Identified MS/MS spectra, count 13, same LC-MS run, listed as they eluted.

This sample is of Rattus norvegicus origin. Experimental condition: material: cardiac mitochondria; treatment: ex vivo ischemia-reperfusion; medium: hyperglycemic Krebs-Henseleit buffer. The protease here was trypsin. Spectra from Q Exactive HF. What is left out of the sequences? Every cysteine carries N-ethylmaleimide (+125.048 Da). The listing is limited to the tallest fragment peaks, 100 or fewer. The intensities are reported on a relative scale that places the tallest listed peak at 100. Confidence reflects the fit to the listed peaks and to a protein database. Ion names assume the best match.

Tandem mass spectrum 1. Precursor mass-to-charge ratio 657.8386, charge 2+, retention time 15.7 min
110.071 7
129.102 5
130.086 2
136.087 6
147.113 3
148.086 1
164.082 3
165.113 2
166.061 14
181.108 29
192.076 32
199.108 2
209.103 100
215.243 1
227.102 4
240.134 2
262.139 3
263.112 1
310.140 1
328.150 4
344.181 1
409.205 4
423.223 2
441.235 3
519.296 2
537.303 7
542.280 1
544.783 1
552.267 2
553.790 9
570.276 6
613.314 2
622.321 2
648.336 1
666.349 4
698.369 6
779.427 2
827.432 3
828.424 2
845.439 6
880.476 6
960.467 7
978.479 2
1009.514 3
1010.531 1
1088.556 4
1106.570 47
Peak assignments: 147.113 [y1 +K], 262.139 [y2 +D], 409.205 [y3 +F], 537.303 [y4 +K], 666.349 [y5 +E], 779.427 [y6 +L], 880.476 [y7 +T], 1009.514 [y8 +E], 1106.570 [y9 +P], 553.790 [y9 2+], 622.321 [y10 2+ +H], 209.103 [b2 +AH], 129.102 [y1-H2O], 130.086 [y1-NH3], 519.296 [y4-H2O], 648.336 [y5-H2O], 1088.556 [y9-H2O], 544.783 [y9-H2O 2+], 613.314 [y10-H2O 2+], 181.108 [a2], 199.108 [internal PE-CO], 227.102 [internal PE], 310.140 [internal PET-H2O], 328.150 [internal PET], 344.181 [internal ETL], 441.235 [internal PETL], 570.276 [internal PETLE], 698.369 [internal PETLEK], 110.071 [immonium H]
First choice: AHPETLEKFDK 99%
Modified residues: none
Explained intensity: 75%
From protein: Myoglobin (Mb, Q9QZ76)
Residues: 36-46
Order taken from the database: none

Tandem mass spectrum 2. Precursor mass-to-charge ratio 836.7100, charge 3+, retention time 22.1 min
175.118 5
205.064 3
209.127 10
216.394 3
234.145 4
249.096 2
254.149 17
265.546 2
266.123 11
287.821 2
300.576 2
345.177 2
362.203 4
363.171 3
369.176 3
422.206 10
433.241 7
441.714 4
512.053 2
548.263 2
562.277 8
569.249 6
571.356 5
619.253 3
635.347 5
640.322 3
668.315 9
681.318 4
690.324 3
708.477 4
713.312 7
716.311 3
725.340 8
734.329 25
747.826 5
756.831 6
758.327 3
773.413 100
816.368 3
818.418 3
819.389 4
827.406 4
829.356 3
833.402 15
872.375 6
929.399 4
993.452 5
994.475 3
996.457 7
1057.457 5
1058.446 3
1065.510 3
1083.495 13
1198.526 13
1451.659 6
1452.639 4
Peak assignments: 234.145 [y2 +SK], 362.203 [y3 +Q], 433.241 [y4 +A], 562.277 [y5 +E], 734.329 [y7 +GD], 833.402 [y8 +V], 996.457 [y9 +Y], 266.123 [b2 +HQ], 422.206 [b4 +GV], 569.249 [b5 +M[Oxidation]], 668.315 [b6 +V], 725.340 [b7 +G], 363.171 [b7 2+], 756.831 [b13 2+], 345.177 [y3-NH3], 716.311 [y7-H2O], 816.368 [y8-NH3], 249.096 [b2-NH3], 747.826 [b13-H2O 2+], 829.356 [b14-H2O 2+], 640.322 [a6]
First choice: HQGVM[Oxidation]VGMGQKDCYVGDEAQSK 90%
Modified residues: oxidation on M5
Explained intensity: 35%
From protein: Similar to cytoplasmic beta-actin (Predicted) (Actbl2, A6I5M8)
Residues: 41-62
Order taken from the database: H1-Q2, G3-V4, M8-C13, G16-D17, S21-K22

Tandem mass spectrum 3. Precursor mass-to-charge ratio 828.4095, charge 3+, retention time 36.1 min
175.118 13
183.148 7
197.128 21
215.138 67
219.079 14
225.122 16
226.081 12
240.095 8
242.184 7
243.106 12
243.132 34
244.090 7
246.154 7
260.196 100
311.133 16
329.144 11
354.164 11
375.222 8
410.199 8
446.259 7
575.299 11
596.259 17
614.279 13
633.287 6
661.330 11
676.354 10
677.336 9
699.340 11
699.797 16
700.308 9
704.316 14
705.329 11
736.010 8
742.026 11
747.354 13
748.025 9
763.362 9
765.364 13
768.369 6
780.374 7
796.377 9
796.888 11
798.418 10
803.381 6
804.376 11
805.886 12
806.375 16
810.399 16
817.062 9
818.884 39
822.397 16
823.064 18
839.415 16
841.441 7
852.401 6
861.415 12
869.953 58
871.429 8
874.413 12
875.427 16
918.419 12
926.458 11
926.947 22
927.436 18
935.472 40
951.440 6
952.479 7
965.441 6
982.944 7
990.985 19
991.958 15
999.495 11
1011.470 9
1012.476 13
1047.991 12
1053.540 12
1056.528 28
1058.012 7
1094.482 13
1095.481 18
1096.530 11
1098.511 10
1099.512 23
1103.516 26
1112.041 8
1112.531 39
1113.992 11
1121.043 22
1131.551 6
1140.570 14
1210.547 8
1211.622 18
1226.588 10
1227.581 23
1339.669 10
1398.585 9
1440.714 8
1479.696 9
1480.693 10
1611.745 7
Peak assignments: 260.196 [y2 +LK], 375.222 [y3 +D], 446.259 [y4 +A], 575.299 [y5 +E], 677.336 [y11 2+], 841.441 [y14 2+ +SLK], 869.953 [y15 2+ +G], 935.472 [y16 2+ +M], 999.495 [y17 2+ +Q], 1056.528 [y18 2+ +N], 1121.043 [y19 2+ +E], 243.132 [b2 +EL], 614.279 [b5 +ENQ], 242.184 [y2-H2O], 926.458 [y16-H2O 2+], 990.985 [y17-NH3 2+], 1112.041 [y19-H2O 2+], 225.122 [b2-H2O], 354.164 [b3-H2O], 596.259 [b5-H2O], 810.399 [b14-H2O 2+], 1103.516 [b19-H2O 2+], 215.138 [a2], 822.397 [p-H2O 3+], 226.081 [internal EN-H2O], 243.106 [internal NQ], 244.090 [internal EN]
First choice: ELENQMGSLKEQHLRDEADLK 99%
Modified residues: none
Explained intensity: 40%
From protein: Sarcolemmal membrane-associated protein (Slmap, P0C219)
Residues: 747-767
Order taken from the database: E1-L2, S8-K10, E11-D16, L20-K21

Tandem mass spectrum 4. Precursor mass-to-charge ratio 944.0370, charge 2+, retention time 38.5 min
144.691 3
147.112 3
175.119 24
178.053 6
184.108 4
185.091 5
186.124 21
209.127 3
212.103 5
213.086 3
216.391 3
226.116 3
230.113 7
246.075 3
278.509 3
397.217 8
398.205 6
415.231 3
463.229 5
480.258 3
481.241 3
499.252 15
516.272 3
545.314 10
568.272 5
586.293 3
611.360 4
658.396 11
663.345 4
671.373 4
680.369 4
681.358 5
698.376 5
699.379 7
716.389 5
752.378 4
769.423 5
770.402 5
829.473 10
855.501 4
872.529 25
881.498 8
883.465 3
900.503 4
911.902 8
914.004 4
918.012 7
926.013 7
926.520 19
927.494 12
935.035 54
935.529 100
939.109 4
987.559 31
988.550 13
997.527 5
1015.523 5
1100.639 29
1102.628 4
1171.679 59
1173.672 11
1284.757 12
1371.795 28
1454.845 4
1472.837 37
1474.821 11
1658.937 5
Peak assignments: 175.119 [y1 +R], 545.314 [y4 +NQK], 658.396 [y5 +I], 872.529 [y7 +TI], 987.559 [y8 +D], 1100.639 [y9 +I], 1171.679 [y10 +A], 1284.757 [y11 +I], 1371.795 [y12 +S], 1472.837 [y13 +T], 829.473 [y15 2+ +GK], 230.113 [b2 +QT], 415.231 [b4 +GK], 516.272 [b5 +T], 716.389 [b7 +SI], 900.503 [b9 +AI], 855.501 [y7-NH3], 1454.845 [y13-H2O], 212.103 [b2-H2O], 213.086 [b2-NH3], 397.217 [b4-H2O], 398.205 [b4-NH3], 499.252 [b5-NH3], 698.376 [b7-H2O], 769.423 [b8-H2O], 770.402 [b8-NH3], 997.527 [b10-H2O], 935.035 [p-H2O 2+], 935.529 [p-NH3 2+], 186.124 [internal GK]
First choice: QTGKTSIAIDTIINQKR 99%
Modified residues: none
Explained intensity: 72%
Order taken from the database: Q1-T2, G3-K4, T11-I12, N14-K16

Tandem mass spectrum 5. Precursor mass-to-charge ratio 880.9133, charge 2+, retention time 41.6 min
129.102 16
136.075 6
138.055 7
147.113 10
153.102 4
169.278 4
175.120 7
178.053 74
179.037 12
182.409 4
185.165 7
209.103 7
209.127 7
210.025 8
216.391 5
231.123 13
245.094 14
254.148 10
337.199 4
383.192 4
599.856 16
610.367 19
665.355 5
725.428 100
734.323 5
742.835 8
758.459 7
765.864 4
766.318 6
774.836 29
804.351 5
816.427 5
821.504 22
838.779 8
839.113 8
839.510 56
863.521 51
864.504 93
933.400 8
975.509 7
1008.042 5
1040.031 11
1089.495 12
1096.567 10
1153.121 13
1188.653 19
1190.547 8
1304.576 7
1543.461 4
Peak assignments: 147.113 [y1 +K], 804.351 [y7], 933.400 [y8 +E], 1089.495 [y10 +GV], 1190.547 [y11 +T], 1304.576 [y12 +N], 774.836 [y14 2+ +PM[Oxidation]], 129.102 [y1-H2O], 742.835 [y14-CH4SO 2+], 766.318 [y14-NH3 2+], 185.165 [a2]
First choice: VLPM[Oxidation]NTGVEAGETACK 90%
Modified residues: oxidation on M4
Explained intensity: 15%
From protein: Ornithine aminotransferase, mitochondrial (Oat, P04182)
Residues: 136-151
Order taken from the database: V1-L2, P3-M4, G7-V8, A10-C15

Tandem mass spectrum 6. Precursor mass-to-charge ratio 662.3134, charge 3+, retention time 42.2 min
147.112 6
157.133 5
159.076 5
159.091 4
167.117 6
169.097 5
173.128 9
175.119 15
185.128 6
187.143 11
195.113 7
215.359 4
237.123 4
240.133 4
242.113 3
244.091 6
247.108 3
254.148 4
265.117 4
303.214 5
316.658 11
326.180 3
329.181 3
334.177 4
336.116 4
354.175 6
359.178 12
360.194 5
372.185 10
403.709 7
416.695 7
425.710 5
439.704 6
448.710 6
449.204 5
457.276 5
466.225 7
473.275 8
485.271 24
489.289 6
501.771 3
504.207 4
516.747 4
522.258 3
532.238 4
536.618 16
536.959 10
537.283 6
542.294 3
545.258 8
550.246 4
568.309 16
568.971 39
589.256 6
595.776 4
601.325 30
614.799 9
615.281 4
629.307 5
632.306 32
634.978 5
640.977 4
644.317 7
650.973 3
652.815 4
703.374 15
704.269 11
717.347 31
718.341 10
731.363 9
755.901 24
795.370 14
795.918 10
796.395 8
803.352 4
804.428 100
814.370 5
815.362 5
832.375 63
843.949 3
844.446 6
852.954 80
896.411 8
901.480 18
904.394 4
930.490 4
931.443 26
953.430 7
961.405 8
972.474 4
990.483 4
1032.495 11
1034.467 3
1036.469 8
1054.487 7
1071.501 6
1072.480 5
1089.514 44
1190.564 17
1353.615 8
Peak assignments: 147.112 [y1 +K], 303.214 [y2 +R], 489.289 [y3 +W], 717.347 [y4 +C], 359.178 [y4 2+], 832.375 [y5 +D], 416.695 [y5 2+], 931.443 [y6 +V], 466.225 [y6 2+], 1032.495 [y7 +T], 516.747 [y7 2+], 1089.514 [y8 +G], 545.258 [y8 2+], 1190.564 [y9 +T], 595.776 [y9 2+], 1353.615 [y10 +Y], 372.185 [b4], 485.271 [b5 +I], 632.306 [b6 +M[Oxidation]], 316.658 [b6 2+], 795.370 [b7 +Y], 896.411 [b8 +T], 448.710 [b8 2+], 953.430 [b9 +G], 1054.487 [b10 +T], 814.370 [y5-H2O], 1071.501 [y8-H2O], 1072.480 [y8-NH3], 169.097 [b2-NH3], 240.133 [b3-NH3], 354.175 [b4-H2O], 568.309 [b6-CH4SO], 615.281 [b6-NH3], 439.704 [b8-H2O 2+], 990.483 [b10-CH4SO], 1036.469 [b10-H2O], 457.276 [a5], 640.977 [p-CH4SO 3+], 159.076 [internal TG], 237.123 [internal YT-CO], 244.091 [internal GAD], 247.108 [internal YT-H2O], 265.117 [internal YT], 159.091 [immonium W]
First choice: KGADIM[Oxidation]YTGTVDCWRK 99%
Modified residues: oxidation on M6
Explained intensity: 45%
From protein: ADP/ATP translocase 1 (Slc25a4, Q05962)
Residues: 245-260
Order taken from the database: K1-D4

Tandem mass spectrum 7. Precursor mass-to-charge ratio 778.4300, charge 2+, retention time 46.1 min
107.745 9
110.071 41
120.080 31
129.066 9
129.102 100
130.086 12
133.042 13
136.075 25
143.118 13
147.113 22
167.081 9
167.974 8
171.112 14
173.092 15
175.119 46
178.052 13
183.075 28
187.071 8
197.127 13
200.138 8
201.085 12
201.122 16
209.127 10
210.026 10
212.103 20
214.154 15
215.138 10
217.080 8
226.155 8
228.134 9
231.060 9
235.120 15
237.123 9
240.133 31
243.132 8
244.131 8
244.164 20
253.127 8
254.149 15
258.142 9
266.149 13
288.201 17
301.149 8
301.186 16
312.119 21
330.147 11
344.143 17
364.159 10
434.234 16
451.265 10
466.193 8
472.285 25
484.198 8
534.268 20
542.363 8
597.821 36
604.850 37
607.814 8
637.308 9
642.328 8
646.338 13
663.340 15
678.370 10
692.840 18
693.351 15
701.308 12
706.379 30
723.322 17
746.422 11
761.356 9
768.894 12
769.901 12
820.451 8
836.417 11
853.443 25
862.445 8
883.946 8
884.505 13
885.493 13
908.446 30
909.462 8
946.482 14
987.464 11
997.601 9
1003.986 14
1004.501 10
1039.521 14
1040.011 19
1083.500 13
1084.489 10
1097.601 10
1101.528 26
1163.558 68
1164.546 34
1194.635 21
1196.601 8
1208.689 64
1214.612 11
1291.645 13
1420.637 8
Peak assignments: 147.113 [y1 +K], 244.164 [y2 +P], 301.186 [y3 +G], 542.363 [y5 +LK], 884.505 [y8 +DLN], 997.601 [y9 +I], 1208.689 [y11 +PN], 604.850 [y11 2+], 678.370 [y12 2+ +M[Oxidation]], 201.122 [b2 +IS], 129.102 [y1-H2O], 130.086 [y1-NH3], 226.155 [y2-H2O], 330.147 [b3-H2O], 746.422 [p-CH4SO 2+], 769.901 [p-NH3 2+]
First choice: ISM[Oxidation]PNIDLNLKGPK 90%
Modified residues: oxidation on M3
Explained intensity: 22%
Order taken from the database: I1-S2, P4-N5, D7-N9, L10-K11

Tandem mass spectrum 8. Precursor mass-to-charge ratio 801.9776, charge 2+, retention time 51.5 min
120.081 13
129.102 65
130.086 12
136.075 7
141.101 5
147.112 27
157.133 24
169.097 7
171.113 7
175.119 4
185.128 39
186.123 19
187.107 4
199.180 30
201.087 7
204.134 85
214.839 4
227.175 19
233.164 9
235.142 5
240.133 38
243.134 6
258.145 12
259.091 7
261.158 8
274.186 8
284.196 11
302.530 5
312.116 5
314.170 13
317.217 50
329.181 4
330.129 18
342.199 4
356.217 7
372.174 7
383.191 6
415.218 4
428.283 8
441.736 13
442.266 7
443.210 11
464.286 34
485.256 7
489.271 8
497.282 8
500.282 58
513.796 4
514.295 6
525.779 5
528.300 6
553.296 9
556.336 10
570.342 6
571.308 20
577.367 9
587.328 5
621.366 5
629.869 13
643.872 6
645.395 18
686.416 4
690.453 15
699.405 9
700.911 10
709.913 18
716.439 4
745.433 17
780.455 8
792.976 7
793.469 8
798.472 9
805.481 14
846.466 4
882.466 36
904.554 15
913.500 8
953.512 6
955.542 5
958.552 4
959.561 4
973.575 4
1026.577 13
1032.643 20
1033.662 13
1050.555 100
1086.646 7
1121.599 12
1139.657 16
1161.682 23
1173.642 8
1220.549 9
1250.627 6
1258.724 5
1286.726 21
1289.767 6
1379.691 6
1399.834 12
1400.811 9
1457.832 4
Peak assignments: 147.112 [y1 +K], 204.134 [y2 +G], 317.217 [y3 +L], 464.286 [y4 +F], 577.367 [y5 +L], 690.453 [y6 +L], 805.481 [y7 +D], 904.554 [y8 +V], 1032.643 [y9 +K], 1161.682 [y10 +E], 1289.767 [y11 +K], 645.395 [y11 2+], 709.913 [y12 2+ +E], 745.433 [y13 2+ +A], 185.128 [b2 +LA], 314.170 [b3 +E], 442.266 [b4 +K], 571.308 [b5 +E], 699.405 [b6 +K], 798.472 [b7 +V], 913.500 [b8 +D], 1026.577 [b9 +L], 513.796 [b9 2+], 1139.657 [b10 +L], 570.342 [b10 2+], 1286.726 [b11 +F], 643.872 [b11 2+], 1399.834 [b12 +L], 129.102 [y1-H2O], 130.086 [y1-NH3], 186.123 [y2-H2O], 187.107 [y2-NH3], 1400.811 [y12-H2O], 700.911 [y12-H2O 2+], 553.296 [b5-H2O], 780.455 [b7-H2O], 157.133 [a2], 792.976 [p-H2O 2+], 793.469 [p-NH3 2+], 171.113 [internal LG], 199.180 [internal LL-CO], 201.087 [internal AE], 227.175 [internal LL], 233.164 [internal LF-CO], 240.133 [internal EK-H2O], 258.145 [internal EK], 261.158 [internal LF], 329.181 [internal AEK], 342.199 [internal DLL], 489.271 [internal DLLF], 120.081 [immonium F]
First choice: LAEKEKVDLLFLGK 99%
Modified residues: none
Explained intensity: 63%
From protein: Electron transfer flavoprotein subunit beta (Etfb, Q68FU3)
Residues: 111-124
Order taken from the database: none

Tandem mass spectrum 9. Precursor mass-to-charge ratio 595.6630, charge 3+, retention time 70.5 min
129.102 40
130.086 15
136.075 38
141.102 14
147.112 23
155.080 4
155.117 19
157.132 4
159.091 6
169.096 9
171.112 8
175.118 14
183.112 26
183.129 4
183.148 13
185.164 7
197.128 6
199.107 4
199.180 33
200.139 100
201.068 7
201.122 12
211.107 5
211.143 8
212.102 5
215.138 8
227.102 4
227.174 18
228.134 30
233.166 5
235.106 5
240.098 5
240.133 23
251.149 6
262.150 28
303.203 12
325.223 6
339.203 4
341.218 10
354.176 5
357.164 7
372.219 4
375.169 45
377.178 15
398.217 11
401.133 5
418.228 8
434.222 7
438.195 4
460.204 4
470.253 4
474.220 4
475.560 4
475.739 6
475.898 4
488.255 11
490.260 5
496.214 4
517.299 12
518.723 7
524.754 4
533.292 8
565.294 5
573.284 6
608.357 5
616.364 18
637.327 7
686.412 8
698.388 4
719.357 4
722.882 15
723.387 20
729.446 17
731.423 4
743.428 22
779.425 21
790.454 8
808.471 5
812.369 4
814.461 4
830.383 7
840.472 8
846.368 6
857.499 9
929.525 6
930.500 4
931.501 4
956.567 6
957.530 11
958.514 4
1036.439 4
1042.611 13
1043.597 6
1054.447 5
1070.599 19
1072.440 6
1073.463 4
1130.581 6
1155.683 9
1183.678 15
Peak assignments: 147.112 [y1 +K], 375.169 [y2 +C], 488.255 [y3 +I], 698.388 [y5 +PI], 722.882 [y12 2+], 779.425 [y13 2+ +L], 228.134 [b2 +NI], 341.218 [b3 +L], 129.102 [y1-H2O], 130.086 [y1-NH3], 211.107 [b2-NH3], 200.139 [a2], 723.387 [y12 2+ isotope]
First choice: NILGGTVFREPIICK 99%
Modified residues: only the fixed ones
Explained intensity: 31%
From protein: Isocitrate dehydrogenase [NADP], mitochondrial (Idh2, P56574)
Residues: 141-155
Order taken from the database: N1-I2, G4-E10, P11-I12

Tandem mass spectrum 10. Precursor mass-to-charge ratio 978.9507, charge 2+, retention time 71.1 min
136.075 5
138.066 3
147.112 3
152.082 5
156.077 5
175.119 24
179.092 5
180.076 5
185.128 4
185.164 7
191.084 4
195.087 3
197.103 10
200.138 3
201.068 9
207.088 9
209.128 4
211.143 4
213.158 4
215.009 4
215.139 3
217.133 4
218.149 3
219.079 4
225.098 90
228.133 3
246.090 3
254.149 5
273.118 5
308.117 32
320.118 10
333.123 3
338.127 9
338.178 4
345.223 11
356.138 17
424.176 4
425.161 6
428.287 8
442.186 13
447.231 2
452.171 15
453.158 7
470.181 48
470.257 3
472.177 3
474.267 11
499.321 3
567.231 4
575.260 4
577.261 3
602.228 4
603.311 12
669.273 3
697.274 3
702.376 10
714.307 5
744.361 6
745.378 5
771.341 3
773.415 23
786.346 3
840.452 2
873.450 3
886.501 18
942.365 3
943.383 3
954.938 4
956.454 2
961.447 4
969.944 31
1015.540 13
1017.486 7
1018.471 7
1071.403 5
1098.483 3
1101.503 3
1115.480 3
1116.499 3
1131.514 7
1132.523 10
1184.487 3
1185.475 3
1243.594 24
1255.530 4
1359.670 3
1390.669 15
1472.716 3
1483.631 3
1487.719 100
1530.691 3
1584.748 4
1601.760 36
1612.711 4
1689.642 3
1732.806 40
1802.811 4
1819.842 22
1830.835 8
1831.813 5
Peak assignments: 175.119 [y1 +R], 345.223 [y3 +AV], 474.267 [y4 +E], 603.311 [y5 +E], 702.376 [y6 +V], 773.415 [y7 +A], 886.501 [y8 +I], 1015.540 [y9 +E], 1243.594 [y10 +C], 1390.669 [y11 +F], 1487.719 [y12 +P], 744.361 [y12 2+], 1601.760 [y13 +N], 1732.806 [y14 +M], 1819.842 [y15 +S], 225.098 [b2 +HS], 356.138 [b3 +M], 470.181 [b4 +N], 567.231 [b5 +P], 714.307 [b6 +F], 942.365 [b7 +C], 1071.403 [b8 +E], 1184.487 [b9 +I], 1255.530 [b10 +A], 1483.631 [b12 +VE], 1584.748 [y13-NH3], 1802.811 [y15-NH3], 207.088 [b2-H2O], 338.127 [b3-H2O], 452.171 [b4-H2O], 453.158 [b4-NH3], 697.274 [b6-NH3], 197.103 [a2], 442.186 [a4], 969.944 [p-H2O 2+], 185.128 [internal IA], 191.084 [internal SM-CO], 201.068 [internal SM-H2O], 219.079 [internal SM], 246.090 [internal MN], 333.123 [internal SMN], 602.228 [internal PFCE], 786.346 [internal PFCEIA]
First choice: HSMNPFCEIAVEEAVR 99%
Modified residues: only the fixed ones
Explained intensity: 72%
From protein: Electron transfer flavoprotein subunit beta (Etfb, Q68FU3)
Residues: 36-51
Order taken from the database: A14-V15

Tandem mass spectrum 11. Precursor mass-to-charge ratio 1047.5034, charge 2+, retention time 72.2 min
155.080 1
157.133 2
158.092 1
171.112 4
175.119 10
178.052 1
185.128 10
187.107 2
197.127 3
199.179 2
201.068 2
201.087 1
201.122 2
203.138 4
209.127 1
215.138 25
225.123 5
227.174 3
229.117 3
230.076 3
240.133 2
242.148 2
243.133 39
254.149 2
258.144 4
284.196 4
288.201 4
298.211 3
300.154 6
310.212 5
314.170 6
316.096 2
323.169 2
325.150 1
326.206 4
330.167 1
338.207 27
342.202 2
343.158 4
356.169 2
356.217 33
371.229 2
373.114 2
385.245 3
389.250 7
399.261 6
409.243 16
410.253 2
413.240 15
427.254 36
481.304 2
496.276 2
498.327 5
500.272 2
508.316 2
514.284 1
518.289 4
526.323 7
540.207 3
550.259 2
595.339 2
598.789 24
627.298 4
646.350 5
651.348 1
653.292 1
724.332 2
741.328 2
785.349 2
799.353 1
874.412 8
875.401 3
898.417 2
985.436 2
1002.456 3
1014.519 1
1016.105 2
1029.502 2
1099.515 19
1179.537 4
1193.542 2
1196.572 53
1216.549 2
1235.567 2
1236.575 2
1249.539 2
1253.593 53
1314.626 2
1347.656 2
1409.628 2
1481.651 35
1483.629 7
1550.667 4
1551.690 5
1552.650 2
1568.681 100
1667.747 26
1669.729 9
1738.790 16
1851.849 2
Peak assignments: 175.119 [y1 +R], 288.201 [y2 +I], 389.250 [y3 +T], 518.289 [y4 +E], 646.350 [y5 +Q], 874.412 [y6 +C], 1002.456 [y7 +Q], 1099.515 [y8 +P], 550.259 [y8 2+], 1196.572 [y9 +P], 598.789 [y9 2+], 1253.593 [y10 +G], 627.298 [y10 2+], 1481.651 [y11 +C], 741.328 [y11 2+], 1568.681 [y12 +S], 1667.747 [y13 +V], 1738.790 [y14 +A], 243.133 [b2 +EI], 356.217 [b3 +I], 427.254 [b4 +A], 526.323 [b5 +V], 158.092 [y1-NH3], 985.436 [y7-NH3], 1179.537 [y9-NH3], 1236.575 [y10-NH3], 1550.667 [y12-H2O], 225.123 [b2-H2O], 338.207 [b3-H2O], 409.243 [b4-H2O], 508.316 [b5-H2O], 595.339 [b6-H2O], 215.138 [a2], 399.261 [a4], 498.327 [a5], 155.080 [internal GP], 157.133 [internal IA-CO], 171.112 [internal AV], 185.128 [internal IA], 187.107 [internal VS], 199.179 [internal II-CO], 227.174 [internal II], 240.133 [internal AVS-H2O], 258.144 [internal AVS], 284.196 [internal IAV], 298.211 [internal IIA], 316.096 [internal SC], 323.169 [internal PPQ], 371.229 [internal IAVS], 373.114 [internal SCG]
First choice: EIIAVSCGPPQCQETIR 99%
Modified residues: only the fixed ones
Explained intensity: 82%
From protein: Electron transfer flavoprotein subunit beta (Etfb, Q68FU3)
Residues: 60-76
Order taken from the database: E1-I2

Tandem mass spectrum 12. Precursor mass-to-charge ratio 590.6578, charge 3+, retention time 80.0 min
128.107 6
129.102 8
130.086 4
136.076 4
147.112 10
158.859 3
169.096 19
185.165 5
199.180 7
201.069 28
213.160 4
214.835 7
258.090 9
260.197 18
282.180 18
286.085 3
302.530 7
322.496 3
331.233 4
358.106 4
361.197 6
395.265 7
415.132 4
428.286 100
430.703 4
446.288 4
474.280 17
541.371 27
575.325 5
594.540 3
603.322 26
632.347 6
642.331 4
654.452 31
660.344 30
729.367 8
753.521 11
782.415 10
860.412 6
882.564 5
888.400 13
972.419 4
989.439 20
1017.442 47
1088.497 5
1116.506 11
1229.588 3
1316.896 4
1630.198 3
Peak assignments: 147.112 [y1 +K], 260.197 [y2 +L], 331.233 [y3 +A], 428.286 [y4 +P], 541.371 [y5 +I], 654.452 [y6 +L], 753.521 [y7 +V], 882.564 [y8 +E], 361.197 [b3 +RFG], 474.280 [b4 +L], 603.322 [b5 +E], 660.344 [b6 +G], 888.400 [b7 +C], 1017.442 [b8 +E], 1116.506 [b9 +V], 1229.588 [b10 +L], 129.102 [y1-H2O], 130.086 [y1-NH3], 642.331 [b6-H2O], 446.288 [a4], 575.325 [a5], 632.347 [a6], 169.096 [internal PA], 185.165 [internal VL-CO], 213.160 [internal VL], 258.090 [internal GC-CO], 282.180 [internal IPA], 286.085 [internal GC], 358.106 [internal CE], 395.265 [internal LIPA]
First choice: RFGLEGCEVLIPALK 99%
Modified residues: only the fixed ones
Explained intensity: 77%
From protein: 2-oxoglutarate dehydrogenase complex component E1 (Ogdh, Q5XI78)
Residues: 277-291
Order taken from the database: R1-G3

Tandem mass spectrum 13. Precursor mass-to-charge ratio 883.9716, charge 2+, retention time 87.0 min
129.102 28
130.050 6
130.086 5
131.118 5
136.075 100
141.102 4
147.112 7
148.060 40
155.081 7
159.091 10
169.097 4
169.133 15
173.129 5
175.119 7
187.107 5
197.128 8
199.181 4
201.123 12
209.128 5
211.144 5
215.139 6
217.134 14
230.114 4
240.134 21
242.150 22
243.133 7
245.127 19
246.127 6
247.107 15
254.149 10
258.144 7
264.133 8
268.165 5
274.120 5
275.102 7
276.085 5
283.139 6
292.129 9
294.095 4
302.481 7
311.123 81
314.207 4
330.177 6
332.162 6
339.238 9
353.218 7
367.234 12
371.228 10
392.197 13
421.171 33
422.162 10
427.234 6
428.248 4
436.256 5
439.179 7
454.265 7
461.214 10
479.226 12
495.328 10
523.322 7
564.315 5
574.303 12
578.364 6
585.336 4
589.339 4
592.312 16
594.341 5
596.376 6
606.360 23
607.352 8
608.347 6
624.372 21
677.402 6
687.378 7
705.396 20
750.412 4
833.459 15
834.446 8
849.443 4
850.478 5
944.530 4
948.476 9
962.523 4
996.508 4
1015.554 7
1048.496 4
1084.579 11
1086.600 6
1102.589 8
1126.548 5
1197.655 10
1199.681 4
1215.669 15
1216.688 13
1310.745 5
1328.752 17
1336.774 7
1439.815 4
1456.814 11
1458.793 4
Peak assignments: 148.060 [y1 +E], 311.123 [y2 +Y], 439.179 [y3 +Q], 258.144 [b2 +EK], 371.228 [b3 +L], 428.248 [b4 +G], 624.372 [b6 +PV], 1015.554 [b9 +PFF], 1102.589 [b10 +S], 1215.669 [b11 +L], 608.347 [b11 2+], 1328.752 [b12 +L], 1456.814 [b13 +Q], 130.050 [y1-H2O], 421.171 [y3-H2O], 422.162 [y3-NH3], 1126.548 [y9-NH3], 240.134 [b2-H2O], 353.218 [b3-H2O], 606.360 [b6-H2O], 607.352 [b6-NH3], 850.478 [b8-H2O], 1084.579 [b10-H2O], 1197.655 [b11-H2O], 1310.745 [b12-H2O], 1439.815 [b13-NH3], 596.376 [a6], 155.081 [internal GP], 169.133 [internal PV-CO], 173.129 [internal SL-CO], 197.128 [internal PV], 201.123 [internal SL], 217.134 [internal PF-CO], 242.150 [internal LQ], 245.127 [internal PF], 254.149 [internal GPV], 264.133 [internal QY-CO], 268.165 [internal LGP], 292.129 [internal QY], 314.207 [internal SLL], 367.234 [internal LGPV], 392.197 [internal PFF], 479.226 [internal PFFS], 592.312 [internal PFFSL], 705.396 [internal PFFSLL], 136.075 [immonium Y]
First choice: EKLGPVPFFSLLQYE 99%
Modified residues: none
Explained intensity: 66%
Order taken from the database: E1-K2, P5-V6, P7-F9